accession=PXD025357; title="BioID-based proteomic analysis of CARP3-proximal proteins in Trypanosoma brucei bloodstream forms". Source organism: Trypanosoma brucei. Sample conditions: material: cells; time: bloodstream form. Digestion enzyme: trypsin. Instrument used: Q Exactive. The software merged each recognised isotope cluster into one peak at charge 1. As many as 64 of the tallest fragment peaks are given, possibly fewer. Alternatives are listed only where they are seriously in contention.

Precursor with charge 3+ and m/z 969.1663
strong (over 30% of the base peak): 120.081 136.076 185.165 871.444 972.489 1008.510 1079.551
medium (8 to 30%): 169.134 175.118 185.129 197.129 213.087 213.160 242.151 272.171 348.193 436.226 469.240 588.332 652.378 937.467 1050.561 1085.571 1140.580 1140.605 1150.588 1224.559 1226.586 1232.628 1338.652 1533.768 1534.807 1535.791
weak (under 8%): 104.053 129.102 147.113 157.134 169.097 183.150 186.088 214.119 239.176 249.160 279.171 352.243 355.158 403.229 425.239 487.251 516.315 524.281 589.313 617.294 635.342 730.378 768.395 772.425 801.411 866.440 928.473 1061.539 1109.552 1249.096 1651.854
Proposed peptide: VLDNGLATLQDLGTN[+0.9840]FFLTPADMGKPR (40%); VLDNGLATLQDLGTNFFLTPADMGKPR as its M+1 isotope (20%); VLDN[+0.9840]GLATLQDLGTNFFLTPADMGKPR (15%); VLDNGLATLQ[+0.9840]DLGTNFFLTPADMGKPR (5%)
Protein match: Ubiquitin-activating enzyme E1, putative (Tb08.26A17.680, Q57XC5)
Peak assignments for the first candidate: 175.118: y1, 272.171: y2, 588.332: y5, 871.444: y8, 436.226: y8²⁺, 972.489: y9, 1085.571: y10, 1232.628: y11, 1061.539: y19²⁺, 213.160: b2, 1140.580: b11, 1338.652: y25-NH3²⁺, 185.165: a2, 242.151: internal GLA, 104.053: M immonium, 120.081: F immonium